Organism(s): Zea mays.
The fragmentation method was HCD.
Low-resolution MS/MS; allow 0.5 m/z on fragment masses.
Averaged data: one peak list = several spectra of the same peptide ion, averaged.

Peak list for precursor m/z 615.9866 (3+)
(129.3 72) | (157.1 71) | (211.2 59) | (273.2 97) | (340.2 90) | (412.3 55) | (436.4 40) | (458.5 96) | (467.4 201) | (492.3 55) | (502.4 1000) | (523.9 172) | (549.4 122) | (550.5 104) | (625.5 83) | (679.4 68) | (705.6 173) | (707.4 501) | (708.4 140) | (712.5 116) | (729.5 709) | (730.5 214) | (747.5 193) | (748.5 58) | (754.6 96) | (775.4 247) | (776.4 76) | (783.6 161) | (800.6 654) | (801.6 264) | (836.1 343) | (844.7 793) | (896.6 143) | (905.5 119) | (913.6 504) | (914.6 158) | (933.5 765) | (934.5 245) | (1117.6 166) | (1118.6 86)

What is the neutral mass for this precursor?
The neutral mass is 1844.938 Da, from (m/z − 1.00728) × 3.

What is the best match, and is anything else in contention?
1. SAYDRNPELANLIVDR - 99%

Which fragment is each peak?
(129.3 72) n/a | (157.1 71) y1-H2O+ | (211.2 59) n/a | (273.2 97) y2-NH3+ | (340.2 90) n/a | (412.3 55) n/a | (436.4 40) n/a | (458.5 96) b8-H2O++ | (467.4 201) b8++ | (492.3 55) n/a | (502.4 1000) y4+ | (523.9 172) b9++ | (549.4 122) n/a | (550.5 104) n/a | (625.5 83) n/a | (679.4 68) a6+ | (705.6 173) y12++ | (707.4 501) b6+ | (708.4 140) b6+ isotope | (712.5 116) y6-NH3+ | (729.5 709) y6+ | (730.5 214) y6+ isotope | (747.5 193) n/a | (748.5 58) n/a | (754.6 96) n/a | (775.4 247) n/a | (776.4 76) n/a | (783.6 161) y7-NH3+ | (800.6 654) y7+ | (801.6 264) y7+ isotope | (836.1 343) n/a | (844.7 793) y14++ | (896.6 143) y8-NH3+ | (905.5 119) n/a | (913.6 504) y8+ | (914.6 158) y8+ isotope | (933.5 765) b8+ | (934.5 245) b8+ isotope | (1117.6 166) b10+ | (1118.6 86) b10+ isotope

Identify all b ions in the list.
b6, b8, b9 and b10.

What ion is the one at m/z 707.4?
The peak at m/z 707.4 is the ion b6+, which here means the first 6 residues (SAYDRN), charge 1+.

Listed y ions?
y4, y6, y7, y8, y12 and y14.

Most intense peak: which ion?
m/z: 502.4 | Ion: y4+ | Description: the last 4 residues (IVDR), charge 1+